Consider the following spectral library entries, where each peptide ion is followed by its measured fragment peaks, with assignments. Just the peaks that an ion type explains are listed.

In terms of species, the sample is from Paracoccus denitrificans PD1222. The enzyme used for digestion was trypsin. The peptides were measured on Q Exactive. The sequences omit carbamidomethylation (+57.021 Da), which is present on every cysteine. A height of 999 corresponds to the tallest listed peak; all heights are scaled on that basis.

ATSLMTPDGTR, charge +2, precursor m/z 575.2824
Masse 86.097 Int. 999 = imm L/I
Masse 104.054 Int. 297 = imm M
Masse 145.097 Int. 149 = a2
Masse 155.082 Int. 188 = b2-18
Masse 173.093 Int. 202 = b2
Masse 175.119 Int. 309 = y1
Masse 242.113 Int. 298 = b3-18
Masse 333.189 Int. 306 = y3
Masse 545.269 Int. 357 = y5
Masse 646.312 Int. 346 = y6
Masse 777.355 Int. 458 = y7
Masse 977.471 Int. 135 = y9
Reliability: 99%